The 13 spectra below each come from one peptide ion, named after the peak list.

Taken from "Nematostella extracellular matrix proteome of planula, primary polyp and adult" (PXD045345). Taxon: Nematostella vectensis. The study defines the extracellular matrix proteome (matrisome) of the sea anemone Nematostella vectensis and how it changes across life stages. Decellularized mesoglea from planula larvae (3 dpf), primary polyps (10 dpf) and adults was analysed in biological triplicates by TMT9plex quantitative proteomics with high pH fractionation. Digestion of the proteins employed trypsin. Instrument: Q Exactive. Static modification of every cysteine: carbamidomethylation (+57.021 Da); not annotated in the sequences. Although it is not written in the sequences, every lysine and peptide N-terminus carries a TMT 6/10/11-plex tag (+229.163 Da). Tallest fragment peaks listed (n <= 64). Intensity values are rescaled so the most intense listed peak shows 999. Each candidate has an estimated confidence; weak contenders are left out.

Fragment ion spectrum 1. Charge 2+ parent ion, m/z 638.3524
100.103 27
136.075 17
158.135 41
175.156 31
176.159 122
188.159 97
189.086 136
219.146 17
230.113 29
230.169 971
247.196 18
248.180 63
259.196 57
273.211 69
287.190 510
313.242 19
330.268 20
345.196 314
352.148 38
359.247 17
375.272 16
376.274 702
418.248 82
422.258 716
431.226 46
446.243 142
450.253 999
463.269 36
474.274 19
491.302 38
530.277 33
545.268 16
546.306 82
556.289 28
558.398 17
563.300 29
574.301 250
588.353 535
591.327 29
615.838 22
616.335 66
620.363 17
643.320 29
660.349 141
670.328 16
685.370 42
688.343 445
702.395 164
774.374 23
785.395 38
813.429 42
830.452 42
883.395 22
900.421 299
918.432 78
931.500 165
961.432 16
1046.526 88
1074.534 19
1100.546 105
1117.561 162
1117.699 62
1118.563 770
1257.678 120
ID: DTQNPDK (prob. 0.99)
Peak annotations:
mz,ion
230.17,tag ion
345.20,b1+
359.25,y1-NH3+
376.27,y1+
418.25,a2+
446.24,b2+
474.27,y2-NH3+
491.30,y2+
546.31,a3+
556.29,b3-H2O+
574.30,b3+
588.35,y3+
660.35,a4+
670.33,b4-H2O+
685.37,y4-NH3+
688.34,b4+
702.40,y4+
785.40,b5+
813.43,y5-NH3+
830.45,y5+
883.40,b6-NH3+
900.42,b6+
931.50,y6+

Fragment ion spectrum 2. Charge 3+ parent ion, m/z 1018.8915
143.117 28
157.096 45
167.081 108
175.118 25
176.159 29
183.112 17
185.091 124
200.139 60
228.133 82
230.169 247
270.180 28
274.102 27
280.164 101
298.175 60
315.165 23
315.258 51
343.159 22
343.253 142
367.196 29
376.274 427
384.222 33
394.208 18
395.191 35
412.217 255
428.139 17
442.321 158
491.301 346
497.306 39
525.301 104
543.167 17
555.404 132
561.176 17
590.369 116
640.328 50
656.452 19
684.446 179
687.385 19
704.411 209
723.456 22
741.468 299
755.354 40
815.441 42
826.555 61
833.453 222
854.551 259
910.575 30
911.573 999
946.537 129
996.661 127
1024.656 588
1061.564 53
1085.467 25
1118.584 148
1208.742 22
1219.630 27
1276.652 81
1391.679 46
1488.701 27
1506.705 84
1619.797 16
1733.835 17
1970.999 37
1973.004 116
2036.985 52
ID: IVLEGLGIPSLNIDDGTGDIENVDK (prob. 0.99)
Peak annotations:
mz,ion
157.10,internal-PS-CO
167.08,internal-PS-H2O
185.09,internal-PS
200.14,internal-LN-CO
228.13,internal-LN
230.17,tag ion
274.10,internal-DGT
280.16,internal-IPS-H2O
298.18,internal-IPS
315.17,internal-SLN
315.26,a1+
343.16,internal-NID
343.25,b1+
376.27,y1+
412.22,internal-PSLN
442.32,b2+
491.30,y2+
525.30,internal-PSLNI
555.40,b3+
590.37,y3+
640.33,internal-PSLNID
656.45,a4+
684.45,b4+
687.39,y4-NH3+
704.41,y4+
723.46,b5-H2O+
741.47,b5+
815.44,y5-H2O+
826.56,a6+
833.45,y5+
854.55,b6+
911.57,b7+
946.54,y6+
996.66,a8+
1024.66,b8+
1061.56,y7+
1118.58,y8+
1208.74,b10+
1219.63,y9+
1276.65,y10+
1391.68,y11+
1488.70,y12-H2O+
1506.71,y12+
1619.80,y13+
1733.84,y14+

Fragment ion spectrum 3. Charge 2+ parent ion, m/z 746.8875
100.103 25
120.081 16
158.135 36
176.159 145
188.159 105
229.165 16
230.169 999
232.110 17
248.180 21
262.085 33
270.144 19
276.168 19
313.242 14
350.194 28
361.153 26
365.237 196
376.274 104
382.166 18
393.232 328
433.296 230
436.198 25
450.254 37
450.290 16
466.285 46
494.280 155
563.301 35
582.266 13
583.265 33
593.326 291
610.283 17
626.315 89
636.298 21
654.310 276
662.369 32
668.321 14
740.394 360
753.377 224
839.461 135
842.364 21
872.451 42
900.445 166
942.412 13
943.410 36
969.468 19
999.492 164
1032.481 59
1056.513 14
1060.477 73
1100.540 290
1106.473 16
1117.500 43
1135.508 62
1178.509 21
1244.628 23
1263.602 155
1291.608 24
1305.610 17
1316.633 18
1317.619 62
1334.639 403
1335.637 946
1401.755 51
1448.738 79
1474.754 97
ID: YTCVFCGK (prob. 0.99)
Peak annotations:
mz,ion
120.08,imm F
230.17,tag ion
262.09,internal-TC
361.15,internal-TCV
365.24,a1+
376.27,y1+
393.23,b1+
433.30,y2+
466.29,a2+
494.28,b2+
593.33,y3+
626.32,a3+
636.30,b3-H2O+
654.31,b3+
740.39,y4+
753.38,b4+
839.46,y5+
872.45,a5+
900.45,b5+
999.49,y6+
1032.48,a6+
1060.48,b6+
1100.54,y7+
1117.50,b7+

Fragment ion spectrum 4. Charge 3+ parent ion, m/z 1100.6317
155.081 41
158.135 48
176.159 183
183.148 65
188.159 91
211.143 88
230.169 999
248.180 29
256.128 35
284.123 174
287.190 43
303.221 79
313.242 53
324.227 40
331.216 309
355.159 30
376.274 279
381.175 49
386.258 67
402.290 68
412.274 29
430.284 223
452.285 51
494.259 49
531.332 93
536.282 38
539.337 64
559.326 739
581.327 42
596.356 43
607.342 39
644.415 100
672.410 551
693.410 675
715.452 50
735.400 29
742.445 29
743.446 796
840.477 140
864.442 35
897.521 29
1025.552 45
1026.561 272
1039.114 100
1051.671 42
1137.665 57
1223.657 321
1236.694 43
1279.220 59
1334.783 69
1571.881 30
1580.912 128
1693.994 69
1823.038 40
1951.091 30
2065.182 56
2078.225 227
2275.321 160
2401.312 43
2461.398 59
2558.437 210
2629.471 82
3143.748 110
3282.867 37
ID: TVEIAPGEPLLQEIKPTGQFPGYK (prob. 0.99)
Peak annotations:
mz,ion
155.08,internal-PG
183.15,internal-PL-CO
211.14,internal-PL
230.17,tag ion
256.13,internal-PTG
284.12,internal-PGE
303.22,a1+
324.23,internal-PLL
331.22,b1+
355.16,internal-APGE
376.27,y1+
381.18,internal-PGEP
402.29,a2+
412.27,b2-H2O+
430.28,b2+
452.29,internal-PLLQ
494.26,internal-PGEPL
531.33,a3+
539.34,y2+
559.33,b3+
581.33,internal-PLLQE
596.36,y3+
607.34,internal-PGEPLL
644.42,a4+
672.41,b4+
693.41,y4+
715.45,a5+
743.45,b5+
840.48,y5+
897.52,b7+
1025.55,y7+
1026.56,b8+
1039.11,b15++
1137.67,y16++
1223.66,y9+
1236.69,b10+
1279.22,y19++
1580.91,y10+
1693.99,y11+
1823.04,y12+
1951.09,y13+
2275.32,b17+

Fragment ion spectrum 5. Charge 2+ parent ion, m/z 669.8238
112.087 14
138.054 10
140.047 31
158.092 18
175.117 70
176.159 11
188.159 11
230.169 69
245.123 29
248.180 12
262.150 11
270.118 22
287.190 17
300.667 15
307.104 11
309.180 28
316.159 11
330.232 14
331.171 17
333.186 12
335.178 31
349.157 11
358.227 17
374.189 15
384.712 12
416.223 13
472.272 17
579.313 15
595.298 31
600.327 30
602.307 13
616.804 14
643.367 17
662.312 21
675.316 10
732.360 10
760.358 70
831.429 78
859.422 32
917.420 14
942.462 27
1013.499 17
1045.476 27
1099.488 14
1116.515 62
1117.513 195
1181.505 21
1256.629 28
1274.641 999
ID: GANQCVM(+15.99)ASR (prob. 0.99)
Peak annotations:
mz,ion
112.09,imm R-NH3
158.09,y1-NH3+
175.12,y1+
230.17,tag ion
245.12,y2-NH3+
262.15,y2+
287.19,b1+
316.16,y3-NH3+
330.23,a2+
333.19,y3+
358.23,b2+
416.22,y4-CH4SO+
472.27,b3+
600.33,b4+
675.32,y6-CH4SO+
732.36,a5+
760.36,b5+
831.43,a6+
859.42,b6+
917.42,y8-CH4SO+
942.46,b7-CH4SO+
1013.50,b8-CH4SO+

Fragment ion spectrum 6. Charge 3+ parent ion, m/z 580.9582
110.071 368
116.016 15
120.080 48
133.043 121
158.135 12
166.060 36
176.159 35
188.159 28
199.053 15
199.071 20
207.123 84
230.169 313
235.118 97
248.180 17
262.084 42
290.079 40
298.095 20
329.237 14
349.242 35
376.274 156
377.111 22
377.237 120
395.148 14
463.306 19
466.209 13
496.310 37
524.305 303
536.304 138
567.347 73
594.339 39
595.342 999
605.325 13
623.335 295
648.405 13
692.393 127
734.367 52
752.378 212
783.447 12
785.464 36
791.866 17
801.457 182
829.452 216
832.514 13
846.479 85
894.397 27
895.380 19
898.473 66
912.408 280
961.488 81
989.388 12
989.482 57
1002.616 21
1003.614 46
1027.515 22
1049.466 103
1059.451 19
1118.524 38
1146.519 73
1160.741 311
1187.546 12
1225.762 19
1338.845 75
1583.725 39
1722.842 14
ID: FFAPHCESCK (prob. 0.99)
Peak annotations:
mz,ion
110.07,imm H
120.08,imm F
133.04,imm C(cam)
207.12,internal-PH-CO
230.17,tag ion
235.12,internal-PH
262.08,internal-CE-CO
290.08,internal-CE
298.10,internal-HC
349.24,a1+
376.27,y1+
377.11,internal-CES
377.24,b1+
395.15,internal-PHC
496.31,a2+
524.31,b2+
536.30,y2+
567.35,a3+
595.34,b3+
605.33,y3-H2O+
623.34,y3+
692.39,b4+
734.37,y4-H2O+
752.38,y4+
801.46,a5+
829.45,b5+
894.40,y5-H2O+
895.38,y5-NH3+
912.41,y5+
961.49,a6+
989.48,b6+
1049.47,y6+
1118.52,b7+
1146.52,y7+
1187.55,b8-H2O+

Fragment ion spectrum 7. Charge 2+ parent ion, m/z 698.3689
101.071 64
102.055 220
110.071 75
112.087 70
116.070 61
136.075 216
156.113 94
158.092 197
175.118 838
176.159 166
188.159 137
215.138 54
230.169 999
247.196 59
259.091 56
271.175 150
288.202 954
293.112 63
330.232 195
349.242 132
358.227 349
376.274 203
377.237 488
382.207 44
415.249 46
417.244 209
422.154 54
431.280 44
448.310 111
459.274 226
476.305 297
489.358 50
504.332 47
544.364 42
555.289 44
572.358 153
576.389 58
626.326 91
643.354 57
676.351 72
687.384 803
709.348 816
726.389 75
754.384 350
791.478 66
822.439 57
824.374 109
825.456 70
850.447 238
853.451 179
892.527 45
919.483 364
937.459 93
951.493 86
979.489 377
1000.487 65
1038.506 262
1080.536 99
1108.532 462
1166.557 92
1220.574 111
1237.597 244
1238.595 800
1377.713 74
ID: QTIDYEEIR (prob. 0.99)
Peak annotations:
mz,ion
101.07,imm Q
102.06,imm E
112.09,imm R-NH3
136.08,imm Y
158.09,y1-NH3+
175.12,y1+
215.14,internal-TI
230.17,tag ion
259.09,internal-EE
271.18,y2-NH3+
288.20,y2+
293.11,internal-YE
330.23,a1+
358.23,b1+
417.24,y3+
422.15,internal-YEE
431.28,a2+
459.27,b2+
544.36,a3+
572.36,b3+
687.38,b4+
709.35,y5+
824.37,y6+
850.45,b5+
937.46,y7+
951.49,a6+
979.49,b6+
1038.51,y8+
1080.54,a7+
1108.53,b7+

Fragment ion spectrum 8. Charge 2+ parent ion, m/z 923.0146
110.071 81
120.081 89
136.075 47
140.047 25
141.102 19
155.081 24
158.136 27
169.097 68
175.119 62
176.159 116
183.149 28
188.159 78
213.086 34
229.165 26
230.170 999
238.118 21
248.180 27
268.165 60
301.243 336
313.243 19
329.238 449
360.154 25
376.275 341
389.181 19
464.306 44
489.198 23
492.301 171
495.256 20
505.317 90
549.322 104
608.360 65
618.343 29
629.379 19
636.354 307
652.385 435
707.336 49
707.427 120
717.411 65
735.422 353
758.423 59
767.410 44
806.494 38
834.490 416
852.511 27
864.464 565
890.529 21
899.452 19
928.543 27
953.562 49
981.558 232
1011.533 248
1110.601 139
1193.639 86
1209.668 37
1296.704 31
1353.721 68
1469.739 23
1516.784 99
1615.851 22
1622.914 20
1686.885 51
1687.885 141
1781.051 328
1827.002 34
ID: VYGSVVFPDFEK (prob. 0.99)
Peak annotations:
mz,ion
120.08,imm F
136.08,imm Y
213.09,internal-PD
230.17,tag ion
301.24,a1+
329.24,b1+
360.15,internal-FPD
376.28,y1+
464.31,a2+
489.20,internal-PDFE
492.30,b2+
505.32,y2+
549.32,b3+
608.36,a4+
618.34,b4-H2O+
636.35,b4+
652.39,y3+
707.43,a5+
717.41,b5-H2O+
735.42,b5+
767.41,y4+
806.49,a6+
834.49,b6+
864.46,y5+
953.56,a7+
981.56,b7+
1011.53,y6+
1110.60,y7+
1193.64,b9+
1209.67,y8+
1296.70,y9+
1353.72,y10+
1469.74,b11+
1516.78,y11+

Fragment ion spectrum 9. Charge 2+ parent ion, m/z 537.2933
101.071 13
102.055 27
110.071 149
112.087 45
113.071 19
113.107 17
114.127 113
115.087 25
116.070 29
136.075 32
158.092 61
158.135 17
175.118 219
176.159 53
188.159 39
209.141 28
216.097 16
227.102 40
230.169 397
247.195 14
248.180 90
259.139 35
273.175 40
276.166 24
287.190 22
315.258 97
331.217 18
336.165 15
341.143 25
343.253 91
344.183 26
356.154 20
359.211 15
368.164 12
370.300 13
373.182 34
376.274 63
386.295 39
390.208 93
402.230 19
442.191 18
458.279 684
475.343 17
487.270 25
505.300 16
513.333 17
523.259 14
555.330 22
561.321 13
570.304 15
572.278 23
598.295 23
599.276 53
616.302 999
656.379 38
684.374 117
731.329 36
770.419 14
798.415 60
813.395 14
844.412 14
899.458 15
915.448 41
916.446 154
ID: IDPENTR (prob. 0.99)
Peak annotations:
mz,ion
102.06,imm E
112.09,imm R-NH3
158.09,y1-NH3+
175.12,y1+
216.10,internal-NT
227.10,internal-PE
230.17,tag ion
259.14,y2-NH3+
276.17,y2+
315.26,a1+
341.14,internal-PEN
343.25,b1+
373.18,y3-NH3+
390.21,y3+
442.19,internal-PENT
458.28,b2+
555.33,b3+
598.30,y5-H2O+
599.28,y5-NH3+
616.30,y5+
656.38,a4+
684.37,b4+
731.33,y6+
770.42,a5+
798.42,b5+
899.46,b6+

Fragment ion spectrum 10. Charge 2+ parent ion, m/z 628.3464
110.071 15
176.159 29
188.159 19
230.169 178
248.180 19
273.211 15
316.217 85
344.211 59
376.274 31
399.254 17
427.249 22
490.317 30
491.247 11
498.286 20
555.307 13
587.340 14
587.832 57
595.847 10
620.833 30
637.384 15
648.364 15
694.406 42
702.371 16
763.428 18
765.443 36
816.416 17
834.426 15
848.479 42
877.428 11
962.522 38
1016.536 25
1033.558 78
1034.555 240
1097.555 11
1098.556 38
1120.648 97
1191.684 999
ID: NM(+15.99)AGFNK (prob. 0.90)
Peak annotations:
mz,ion
230.17,tag ion
316.22,a1+
344.21,b1+
376.27,y1+
427.25,b2-CH4SO+
490.32,y2+
491.25,b2+
498.29,b3-CH4SO+
555.31,b4-CH4SO+
637.38,y3+
694.41,y4+
702.37,b5-CH4SO+
765.44,y5+
816.42,b6-CH4SO+
848.48,y6-CH4SO+

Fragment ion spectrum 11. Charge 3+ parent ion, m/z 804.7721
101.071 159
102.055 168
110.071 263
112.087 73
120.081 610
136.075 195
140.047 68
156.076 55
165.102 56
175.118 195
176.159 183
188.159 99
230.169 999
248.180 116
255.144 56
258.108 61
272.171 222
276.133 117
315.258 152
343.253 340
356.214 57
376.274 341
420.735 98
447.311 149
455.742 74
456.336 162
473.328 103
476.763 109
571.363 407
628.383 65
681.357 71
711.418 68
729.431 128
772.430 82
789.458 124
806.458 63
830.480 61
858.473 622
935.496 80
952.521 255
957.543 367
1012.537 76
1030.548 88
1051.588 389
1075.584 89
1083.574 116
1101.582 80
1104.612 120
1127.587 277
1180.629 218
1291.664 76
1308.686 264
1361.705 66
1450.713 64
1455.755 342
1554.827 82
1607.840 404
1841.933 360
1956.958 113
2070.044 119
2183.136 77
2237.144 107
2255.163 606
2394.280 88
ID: LIDGTEVFQEVYCKPR (prob. 0.99)
Peak annotations:
mz,ion
101.07,imm Q
102.06,imm E
112.09,imm R-NH3
120.08,imm F
136.08,imm Y
175.12,y1+
230.17,tag ion
255.14,y2-NH3+
258.11,internal-QE
272.17,y2+
276.13,internal-FQ
315.26,a1+
343.25,b1+
456.34,b2+
476.76,y5++
571.36,b3+
628.38,b4+
681.36,internal-YCK
711.42,b5-H2O+
729.43,b5+
772.43,y4-NH3+
789.46,y4+
830.48,a6+
858.47,b6+
935.50,y5-NH3+
952.52,y5+
957.54,b7+
1051.59,y6+
1104.61,b8+
1180.63,y7+
1291.66,y8-NH3+
1308.69,y8+
1361.71,b10+
1455.76,y9+
1554.83,y10+
1841.93,y13+
1956.96,y14+
2070.04,y15+

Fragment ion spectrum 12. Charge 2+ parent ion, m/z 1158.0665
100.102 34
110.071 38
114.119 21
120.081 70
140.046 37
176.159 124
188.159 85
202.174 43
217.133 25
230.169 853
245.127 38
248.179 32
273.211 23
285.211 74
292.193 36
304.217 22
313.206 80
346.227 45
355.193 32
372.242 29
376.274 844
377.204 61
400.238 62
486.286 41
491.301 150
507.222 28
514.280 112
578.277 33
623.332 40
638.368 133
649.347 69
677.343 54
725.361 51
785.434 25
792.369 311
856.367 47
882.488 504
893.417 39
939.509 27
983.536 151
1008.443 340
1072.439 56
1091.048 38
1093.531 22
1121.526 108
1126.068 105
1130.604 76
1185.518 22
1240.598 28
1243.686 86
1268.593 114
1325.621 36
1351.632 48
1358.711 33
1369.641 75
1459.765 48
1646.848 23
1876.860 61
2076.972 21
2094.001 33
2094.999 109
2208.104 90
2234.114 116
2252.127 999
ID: M(+15.99)SNYDTDLFTPFFDK (prob. 0.99)
Peak annotations:
mz,ion
120.08,imm F
230.17,tag ion
376.27,y1+
377.20,b1+
400.24,b2-CH4SO+
491.30,y2+
507.22,internal-PFFD
514.28,b3-CH4SO+
578.28,b3+
638.37,y3+
677.34,b4-CH4SO+
785.43,y4+
792.37,b5-CH4SO+
856.37,b5+
882.49,y5+
893.42,b6-CH4SO+
983.54,y6+
1008.44,b7-CH4SO+
1072.44,b7+
1121.53,b8-CH4SO+
1126.07,precursor-CH4SO++
1130.60,y7+
1185.52,b8+
1243.69,y8+
1268.59,b9-CH4SO+
1358.71,y9+
1369.64,b10-CH4SO+
1459.77,y10+

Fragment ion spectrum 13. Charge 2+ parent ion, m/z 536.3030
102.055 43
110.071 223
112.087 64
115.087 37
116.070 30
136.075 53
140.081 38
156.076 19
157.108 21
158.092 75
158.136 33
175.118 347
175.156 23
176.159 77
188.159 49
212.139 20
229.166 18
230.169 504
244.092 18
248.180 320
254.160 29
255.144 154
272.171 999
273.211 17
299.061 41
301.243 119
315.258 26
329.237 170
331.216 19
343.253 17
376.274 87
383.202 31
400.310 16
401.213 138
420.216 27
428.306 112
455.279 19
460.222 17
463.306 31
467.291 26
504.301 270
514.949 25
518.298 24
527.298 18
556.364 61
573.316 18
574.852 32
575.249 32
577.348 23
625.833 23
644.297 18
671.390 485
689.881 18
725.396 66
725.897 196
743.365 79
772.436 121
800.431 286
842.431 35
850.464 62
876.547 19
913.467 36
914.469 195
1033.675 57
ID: VVQDEPR (prob. 0.99)
Peak annotations:
mz,ion
102.06,imm E
112.09,imm R-NH3
157.11,y1-H2O+
158.09,y1-NH3+
175.12,y1+
230.17,tag ion
244.09,internal-QD
254.16,y2-H2O+
255.14,y2-NH3+
272.17,y2+
301.24,a1+
329.24,b1+
383.20,y3-H2O+
400.31,a2+
401.21,y3+
428.31,b2+
527.30,precursor-H2O++
556.36,b3+
644.30,y5+
671.39,b4+
743.37,y6+
772.44,a5+
800.43,b5+